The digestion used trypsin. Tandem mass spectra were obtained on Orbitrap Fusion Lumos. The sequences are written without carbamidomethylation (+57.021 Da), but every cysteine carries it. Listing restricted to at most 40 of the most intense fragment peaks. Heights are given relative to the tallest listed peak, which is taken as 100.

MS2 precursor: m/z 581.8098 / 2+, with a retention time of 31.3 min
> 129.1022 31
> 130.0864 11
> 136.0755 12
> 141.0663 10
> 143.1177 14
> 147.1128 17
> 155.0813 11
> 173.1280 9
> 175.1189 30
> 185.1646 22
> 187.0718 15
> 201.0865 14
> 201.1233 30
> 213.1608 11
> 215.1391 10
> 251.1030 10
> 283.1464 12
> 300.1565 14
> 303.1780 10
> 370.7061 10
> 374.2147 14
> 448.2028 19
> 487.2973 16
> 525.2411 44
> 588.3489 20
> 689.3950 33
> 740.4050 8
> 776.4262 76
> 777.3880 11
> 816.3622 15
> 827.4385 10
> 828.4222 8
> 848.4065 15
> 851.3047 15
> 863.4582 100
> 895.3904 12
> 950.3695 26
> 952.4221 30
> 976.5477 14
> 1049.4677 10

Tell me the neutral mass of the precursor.
It is 1161.605 Da, since (m/z − 1.00728) × 2 gives that value.

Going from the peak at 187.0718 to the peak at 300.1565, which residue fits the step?
The interval measures 113.0847 and matches leucine or isoleucine (L/I), residue mass 113.0841.

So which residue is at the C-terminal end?
Arginine, i.e. R.

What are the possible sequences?
ADLSSTTLAQR, very strong

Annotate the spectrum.
  173.1280 internal-LS-CO
  175.1189 y1
  187.0718 b2
  201.1233 internal-LS
  215.1391 internal-TL
  300.1565 b3
  303.1780 y2
  374.2147 y3
  487.2973 y4
  588.3489 y5
  689.3950 y6
  776.4262 y7
  863.4582 y8
  976.5477 y9

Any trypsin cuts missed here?
Count: 0.

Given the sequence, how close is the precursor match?
That is an error of +5.2 ppm, since the calculated m/z is 581.8068.

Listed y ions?
y1, y2, y3, y4, y5, y6, y7, y8 and y9.